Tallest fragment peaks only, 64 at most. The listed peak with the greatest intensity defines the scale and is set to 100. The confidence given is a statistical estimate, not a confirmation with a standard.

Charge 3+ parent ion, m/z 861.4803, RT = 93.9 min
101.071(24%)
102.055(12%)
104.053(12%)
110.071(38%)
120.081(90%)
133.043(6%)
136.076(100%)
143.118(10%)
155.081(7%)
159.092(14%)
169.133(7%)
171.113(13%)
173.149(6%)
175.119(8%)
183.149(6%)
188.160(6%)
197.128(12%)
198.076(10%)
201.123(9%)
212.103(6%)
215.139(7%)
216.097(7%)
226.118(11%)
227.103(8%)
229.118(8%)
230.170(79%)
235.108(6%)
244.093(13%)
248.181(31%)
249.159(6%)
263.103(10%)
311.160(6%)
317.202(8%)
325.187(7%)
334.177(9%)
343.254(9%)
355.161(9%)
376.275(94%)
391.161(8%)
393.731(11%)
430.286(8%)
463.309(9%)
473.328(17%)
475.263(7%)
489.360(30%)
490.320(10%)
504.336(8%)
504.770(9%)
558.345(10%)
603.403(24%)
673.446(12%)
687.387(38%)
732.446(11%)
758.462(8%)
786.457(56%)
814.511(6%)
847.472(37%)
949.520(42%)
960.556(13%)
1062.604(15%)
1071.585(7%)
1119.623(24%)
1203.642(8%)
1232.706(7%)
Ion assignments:
| m/z | ion |
|---|---|
| 376.275 | y1 +K(tmt) |
| 489.360 | y2 +L |
| 603.403 | y3 +N |
| 732.446 | y4 +E |
| 847.472 | y5 +D |
| 960.556 | y6 +I |
| 1203.642 | y8 +DQ |
| 317.202 | b1 +(tmt)-S |
| 430.286 | b2 +L |
| 558.345 | b3 +Q |
| 687.387 | b4 +E |
| 786.457 | b5 +V |
| 949.520 | b6 +Y |
| 1062.604 | b7 +I |
| 1119.623 | b8 +G |
| 1232.706 | b9 +L |
| 1071.585 | y7-NH3 |
| 758.462 | a5 |
| 143.118 | IG-CO internal |
| 171.113 | IG internal |
| 201.123 | EV-CO internal |
| 216.097 | DQ-CO internal |
| 229.118 | EV internal |
| 235.108 | FD-CO internal |
| 244.093 | DQ internal |
| 263.103 | FD internal |
| 334.177 | YIG internal |
| 391.161 | FDQ internal |
| 101.071 | Imm-Q |
| 102.055 | Imm-E |
| 120.081 | Imm-F |
| 136.076 | Imm-Y |
| 230.170 | intact tag |
Proposed peptide: (tmt)-SLQEVYIGLFDQIDENLK(tmt)
Certainty: near certain
Modified residues: a TMT 6/10/11-plex tag on the N-terminus and a TMT 6/10/11-plex tag on K18 | Elemental formula: C112[13C]8H190N24[15N]2O36 | Theoretical neutral mass: 2581.4045 Da | Share of listed intensity explained: 72% | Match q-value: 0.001 | From protein: ER lipid raft associated 2 (ERLIN2, A0A669B771) | Position in protein: 178-195 | Measured neutral mass: 2581.419 Da | Peptide ends: one end was not made by the enzyme | Order taken from the database: D11-Q12

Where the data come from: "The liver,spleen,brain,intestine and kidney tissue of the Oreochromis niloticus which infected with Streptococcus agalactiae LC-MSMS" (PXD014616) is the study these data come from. The analysed material came from Oreochromis niloticus niloticus. Experimental condition: fraction: 10. Proteolysis: trypsin. Tandem mass spectra were obtained on Q Exactive by means of HCD fragmentation.